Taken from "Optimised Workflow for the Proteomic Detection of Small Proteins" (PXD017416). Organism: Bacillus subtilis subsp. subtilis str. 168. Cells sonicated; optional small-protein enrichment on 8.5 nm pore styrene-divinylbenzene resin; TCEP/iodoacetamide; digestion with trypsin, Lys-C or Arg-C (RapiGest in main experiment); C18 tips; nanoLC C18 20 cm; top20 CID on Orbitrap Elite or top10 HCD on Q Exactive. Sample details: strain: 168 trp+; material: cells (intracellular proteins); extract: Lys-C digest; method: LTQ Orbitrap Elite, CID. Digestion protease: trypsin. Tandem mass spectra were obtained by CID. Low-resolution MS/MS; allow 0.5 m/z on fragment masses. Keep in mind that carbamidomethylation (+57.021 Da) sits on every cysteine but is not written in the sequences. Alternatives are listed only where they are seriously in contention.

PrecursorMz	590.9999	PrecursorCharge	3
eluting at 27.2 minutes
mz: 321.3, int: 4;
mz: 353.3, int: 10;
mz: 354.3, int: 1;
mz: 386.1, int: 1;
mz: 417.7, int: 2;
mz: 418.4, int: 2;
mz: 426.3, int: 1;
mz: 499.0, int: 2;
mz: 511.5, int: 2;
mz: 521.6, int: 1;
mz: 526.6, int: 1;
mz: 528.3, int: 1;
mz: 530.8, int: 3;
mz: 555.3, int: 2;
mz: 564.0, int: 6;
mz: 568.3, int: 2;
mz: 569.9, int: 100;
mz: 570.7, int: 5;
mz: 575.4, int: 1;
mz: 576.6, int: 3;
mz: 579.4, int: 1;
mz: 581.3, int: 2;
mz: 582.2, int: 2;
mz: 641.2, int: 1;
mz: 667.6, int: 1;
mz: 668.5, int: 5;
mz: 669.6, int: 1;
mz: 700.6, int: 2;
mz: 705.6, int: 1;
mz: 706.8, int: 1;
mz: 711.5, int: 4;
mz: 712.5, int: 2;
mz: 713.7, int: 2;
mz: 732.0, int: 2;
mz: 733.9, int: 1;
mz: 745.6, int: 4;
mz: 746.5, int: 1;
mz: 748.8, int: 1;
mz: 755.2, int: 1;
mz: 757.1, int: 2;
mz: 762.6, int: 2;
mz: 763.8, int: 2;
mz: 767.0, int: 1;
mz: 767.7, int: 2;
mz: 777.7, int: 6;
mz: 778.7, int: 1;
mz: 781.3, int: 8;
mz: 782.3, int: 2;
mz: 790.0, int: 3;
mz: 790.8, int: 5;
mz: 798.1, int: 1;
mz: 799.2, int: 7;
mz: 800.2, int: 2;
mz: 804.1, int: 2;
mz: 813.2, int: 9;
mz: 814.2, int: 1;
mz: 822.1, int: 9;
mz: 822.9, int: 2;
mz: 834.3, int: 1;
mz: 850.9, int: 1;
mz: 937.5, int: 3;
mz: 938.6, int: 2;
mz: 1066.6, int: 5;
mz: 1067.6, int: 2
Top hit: AGLIRVTPEELRAM[Oxidation]AK (confidence 99%)
Modified residues: oxidation on M14 | Precursor mass error: -2.4 ppm | Matched intensity: 22% | Bond coverage: 6 of 15 | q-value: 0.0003 | Protein match: Protein YukE (yukE, C0SP85) | Location: 2-17 | Protein's organism: Bacillus subtilis | Observed mass: 1769.978 Da
Peak identities: 353.3 y(6)++ | 530.8 y(9)++ | 822.1 y(14)++ | 711.5 b(7) | 937.5 b(9) | 1066.6 b(10) | 668.5 b(12)++ | 777.7 b(14)++ | 813.2 b(15)++ or y(14)-H2O++ | 712.5 b(7) M+1 | 938.6 b(9) M+1 | 1067.6 b(10) M+1